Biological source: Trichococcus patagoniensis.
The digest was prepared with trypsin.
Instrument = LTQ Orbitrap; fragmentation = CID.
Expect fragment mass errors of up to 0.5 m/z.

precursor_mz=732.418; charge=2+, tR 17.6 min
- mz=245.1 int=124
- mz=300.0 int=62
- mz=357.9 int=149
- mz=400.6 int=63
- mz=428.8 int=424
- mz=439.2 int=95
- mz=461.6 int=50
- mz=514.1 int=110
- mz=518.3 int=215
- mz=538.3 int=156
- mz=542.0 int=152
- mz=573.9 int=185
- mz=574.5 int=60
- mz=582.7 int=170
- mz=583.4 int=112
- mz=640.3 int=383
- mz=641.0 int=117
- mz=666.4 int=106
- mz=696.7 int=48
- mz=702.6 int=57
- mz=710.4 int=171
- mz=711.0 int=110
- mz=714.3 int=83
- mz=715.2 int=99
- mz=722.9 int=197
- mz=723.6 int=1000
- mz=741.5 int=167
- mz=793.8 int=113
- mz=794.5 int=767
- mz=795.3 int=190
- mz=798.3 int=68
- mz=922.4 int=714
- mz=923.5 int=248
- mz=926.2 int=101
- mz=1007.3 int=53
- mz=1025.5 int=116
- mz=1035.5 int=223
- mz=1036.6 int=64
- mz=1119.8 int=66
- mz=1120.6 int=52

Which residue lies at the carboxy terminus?
Arginine (R).

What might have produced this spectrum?
AIDEIKAGKVTYR
Probability correct: 99%
Not ruled out: none

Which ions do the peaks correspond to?
| m/z | ion |
|---|---|
| 300.0 | b3 |
| 439.2 | y3 |
| 461.6 | y8 2+ |
| 514.1 | a5 |
| 518.3 | y9 2+ |
| 538.3 | y4 |
| 542.0 | b5 |
| 573.9 | y10-H2O 2+ |
| 582.7 | y10 2+ |
| 640.3 | y11 2+ |
| 666.4 | y5 |
| 696.7 | y12 2+ |
| 723.6 | precursor-H2O 2+ |
| 741.5 | b7 |
| 794.5 | y7 |
| 795.3 | y7 isotope |
| 798.3 | b8 |
| 922.4 | y8 |
| 923.5 | y8 isotope |
| 1025.5 | b10 |
| 1035.5 | y9 |
| 1036.6 | y9 isotope |

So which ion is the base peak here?
mz=723.6; ion=precursor-H2O 2+; description=the whole peptide after loss of water

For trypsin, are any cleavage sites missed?
2 altogether: after K6 and K9.

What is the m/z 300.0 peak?
The signal at m/z 300.0 is annotated b3: the first 3 residues (AID), charge 1+.

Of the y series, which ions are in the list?
y3, y4, y5, y7, y8, y9, y10, y11 and y12.